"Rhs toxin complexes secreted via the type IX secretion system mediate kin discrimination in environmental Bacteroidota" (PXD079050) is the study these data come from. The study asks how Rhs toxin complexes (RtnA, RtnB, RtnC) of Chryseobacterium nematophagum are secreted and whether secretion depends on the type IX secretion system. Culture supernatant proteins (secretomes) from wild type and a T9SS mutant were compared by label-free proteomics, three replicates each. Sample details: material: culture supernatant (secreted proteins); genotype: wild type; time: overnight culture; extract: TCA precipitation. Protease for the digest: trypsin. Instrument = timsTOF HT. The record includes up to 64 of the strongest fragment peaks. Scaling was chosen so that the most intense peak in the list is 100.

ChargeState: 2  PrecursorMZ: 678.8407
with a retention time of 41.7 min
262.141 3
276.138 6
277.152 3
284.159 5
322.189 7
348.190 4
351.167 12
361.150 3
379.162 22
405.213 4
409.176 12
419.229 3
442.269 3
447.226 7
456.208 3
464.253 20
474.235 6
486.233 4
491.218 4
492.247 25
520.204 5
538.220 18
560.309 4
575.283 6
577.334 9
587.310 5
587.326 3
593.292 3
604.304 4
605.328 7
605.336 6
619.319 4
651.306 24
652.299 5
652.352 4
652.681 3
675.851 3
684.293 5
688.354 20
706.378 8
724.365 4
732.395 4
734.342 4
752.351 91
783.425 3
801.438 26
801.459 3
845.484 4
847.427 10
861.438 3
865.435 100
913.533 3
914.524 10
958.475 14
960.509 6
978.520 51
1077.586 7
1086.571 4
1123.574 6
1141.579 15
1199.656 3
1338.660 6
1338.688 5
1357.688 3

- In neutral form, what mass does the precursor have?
  The expression (m/z − 1.00728) × 2 evaluates to 1355.667 Da.

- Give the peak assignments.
  y2 (262.14) | y3 (409.18) | y4 (538.22) | y5 (651.31) | y6 (752.35) | y7 (865.44) | y8 (978.52) | y9 (1141.58) | b4 (379.16) | b5 (492.25) | b6 (605.33) | b7 (706.38) | y4-H2O (520.20) | y6-CH4SO (688.35) | y6-H2O (734.34) | y7-CH4SO (801.44) | y7-H2O (847.43) | y8-CH4SO (914.52) | y8-H2O (960.51) | y9-CH4SO (1077.59) | y9-H2O (1123.57) | b4-H2O (361.15) | b5-H2O (474.24) | b6-H2O (587.33) | b8-H2O (801.46) | a4 (351.17) | a5 (464.25) | a6 (577.33) | int. M[+15.9949]K (276.14) | int. AYL (348.19) | int. GAYL (405.21) | int. TLEM[+15.9949] (491.22)

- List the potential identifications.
  SGAYLLTLEM[+15.9949]KD
Confidence in the match: very high

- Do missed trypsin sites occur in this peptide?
  1; cleavage was missed after K11.

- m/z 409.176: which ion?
  That peak, m/z 409.176, is y3: the last 3 residues (MKD), charge 1+.

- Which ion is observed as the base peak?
  The identity of the m/z 865.435 peak is y7: the last 7 residues (LTLEMKD), charge 1+.

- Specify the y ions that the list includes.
  y2, y3, y4, y5, y6, y7, y8 and y9.